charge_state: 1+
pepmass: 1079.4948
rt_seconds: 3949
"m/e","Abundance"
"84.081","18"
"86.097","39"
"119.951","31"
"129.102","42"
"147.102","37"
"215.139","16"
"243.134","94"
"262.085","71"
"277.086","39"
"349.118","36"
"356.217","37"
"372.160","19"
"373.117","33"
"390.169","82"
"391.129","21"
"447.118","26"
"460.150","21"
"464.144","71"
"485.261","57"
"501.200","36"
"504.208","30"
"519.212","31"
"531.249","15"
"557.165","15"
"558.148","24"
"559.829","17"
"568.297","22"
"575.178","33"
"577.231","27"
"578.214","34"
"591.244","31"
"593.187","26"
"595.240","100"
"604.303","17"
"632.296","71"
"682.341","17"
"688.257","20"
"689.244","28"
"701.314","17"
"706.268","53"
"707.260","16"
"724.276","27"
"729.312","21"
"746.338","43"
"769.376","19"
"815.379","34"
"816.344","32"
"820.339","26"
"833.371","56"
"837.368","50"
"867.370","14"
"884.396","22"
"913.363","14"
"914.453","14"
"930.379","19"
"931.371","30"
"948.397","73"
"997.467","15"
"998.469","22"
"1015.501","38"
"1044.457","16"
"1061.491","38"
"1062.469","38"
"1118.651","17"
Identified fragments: 595.24 is y5, 724.28 is y6, 837.37 is y7, 243.13 is b2, 356.22 is b3, 485.26 is b4, 632.30 is b5, 746.34 is b6, 833.37 is b7, 948.40 is b8, 577.23 is y5-H2O, 578.21 is y5-NH3, 706.27 is y6-H2O, 707.26 is y6-NH3, 820.34 is y7-NH3, 568.30 is b5-CH4SO, 682.34 is b6-CH4SO, 729.31 is b6-NH3, 769.38 is b7-CH4SO, 816.34 is b7-NH3, 884.40 is b8-CH4SO, 930.38 is b8-H2O, 931.37 is b8-NH3, 215.14 is a2, 604.30 is a5, 1015.50 is precursor-CH4SO, 1061.49 is precursor-H2O, 1062.47 is precursor-NH3, 262.09 is int. M(+15.99)N, 277.09 is int. EM(+15.99), 349.12 is int. M(+15.99)NS, 372.16 is int. LEM(+15.99)-H2O, 373.12 is int. EM(+15.99)N-H2O, 390.17 is int. LEM(+15.99), 391.13 is int. EM(+15.99)N, 464.14 is int. M(+15.99)NSD, 504.21 is int. LEM(+15.99)N, 519.21 is int. ELEM(+15.99), 86.10 is Imm-L/I
Candidate: LELEM(+15.99)NSDL (99%)
Chemical formula: C44H74N10O19S | Monoisotopic mass: 1078.4852 Da | Mass error: +2.1 ppm | Explained intensity: 73% | Backbone bonds with an ion: 7 of 8 | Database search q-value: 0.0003 | From protein: Small ribosomal subunit protein eS7 (RPS7, P62081) | Residues: 28-36 | Protein's organism: Homo sapiens | Order not fixed by the main ion series: L1-E2

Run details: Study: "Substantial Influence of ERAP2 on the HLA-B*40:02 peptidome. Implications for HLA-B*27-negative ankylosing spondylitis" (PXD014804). The biological material was derived from Homo sapiens. The sample: strain: HMy2.C1R transfected with HLA-B*40:02; material: B lymphoblastoid cells; extract: HLA class I-bound peptides (W6/32 immunoaffinity, acid elution). No protease was added before measurement. The peptide ions were fragmented by HCD; the mass spectrometer was Q Exactive.